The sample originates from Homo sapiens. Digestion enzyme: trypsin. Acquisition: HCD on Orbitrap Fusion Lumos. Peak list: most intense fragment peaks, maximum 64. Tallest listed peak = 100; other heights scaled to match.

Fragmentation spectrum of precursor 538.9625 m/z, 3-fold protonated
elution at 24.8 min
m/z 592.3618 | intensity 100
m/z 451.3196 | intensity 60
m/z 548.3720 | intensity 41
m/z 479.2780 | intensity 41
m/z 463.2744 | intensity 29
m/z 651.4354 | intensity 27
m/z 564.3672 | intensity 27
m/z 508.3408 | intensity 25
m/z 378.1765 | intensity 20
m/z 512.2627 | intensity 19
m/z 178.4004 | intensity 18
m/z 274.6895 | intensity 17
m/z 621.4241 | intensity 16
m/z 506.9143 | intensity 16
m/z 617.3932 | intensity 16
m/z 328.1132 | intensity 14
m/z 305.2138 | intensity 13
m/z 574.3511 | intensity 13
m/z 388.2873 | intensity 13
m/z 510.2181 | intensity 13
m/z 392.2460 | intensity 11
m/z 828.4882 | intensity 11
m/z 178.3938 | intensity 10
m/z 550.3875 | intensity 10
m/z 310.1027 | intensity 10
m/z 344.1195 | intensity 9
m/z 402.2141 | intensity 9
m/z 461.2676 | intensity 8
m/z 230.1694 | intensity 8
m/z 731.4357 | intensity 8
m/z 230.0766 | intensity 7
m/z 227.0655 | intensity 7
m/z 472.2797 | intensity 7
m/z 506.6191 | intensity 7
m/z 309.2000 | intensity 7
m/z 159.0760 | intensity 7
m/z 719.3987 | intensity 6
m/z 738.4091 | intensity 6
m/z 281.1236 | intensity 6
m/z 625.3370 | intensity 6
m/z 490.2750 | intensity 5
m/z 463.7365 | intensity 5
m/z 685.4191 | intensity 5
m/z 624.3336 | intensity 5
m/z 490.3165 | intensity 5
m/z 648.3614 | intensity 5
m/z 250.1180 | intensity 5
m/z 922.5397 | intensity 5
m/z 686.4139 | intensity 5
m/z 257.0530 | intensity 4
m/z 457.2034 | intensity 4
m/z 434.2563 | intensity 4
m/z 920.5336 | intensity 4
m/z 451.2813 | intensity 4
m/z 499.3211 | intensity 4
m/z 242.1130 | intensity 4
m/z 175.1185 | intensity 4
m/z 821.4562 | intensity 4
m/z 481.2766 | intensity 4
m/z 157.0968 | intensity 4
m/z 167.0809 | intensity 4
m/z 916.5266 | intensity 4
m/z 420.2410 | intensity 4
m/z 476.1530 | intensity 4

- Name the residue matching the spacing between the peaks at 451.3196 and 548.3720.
  The match is proline (P): gap 97.0524, residue mass 97.0528.

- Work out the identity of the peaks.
  y1 +K[+304.2071] = 451.3196, y2 +P = 548.3720, y2 2+ = 274.6895, y5 2+ +PNS[+79.9663] = 463.7365, y6 2+ +P = 512.2627, b1 +[+304.2071]-S = 392.2460, b2 +S = 479.2780, b3 +L = 592.3618, y3-H3PO4 = 617.3932, y3-H3PO4 2+ = 309.2000, y4-H3PO4 = 731.4357, y5-H3PO4 = 828.4882, y6-H3PO4 2+ = 463.2744, b2-H2O = 461.2676, b3-H2O = 574.3511, a2 = 451.2813, a3 = 564.3672, internal-PPNS[+79.9663] = 476.1530, cleaved tag = 305.2138

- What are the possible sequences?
  [+304.2071]-SSLPPNS[+79.9663]PK[+304.2071] (99%)

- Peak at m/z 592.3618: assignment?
  Ion: b3. m/z: 592.3618. Corresponds to the first 3 residues (SSL), charge 1+.

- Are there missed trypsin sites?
  Count: 0.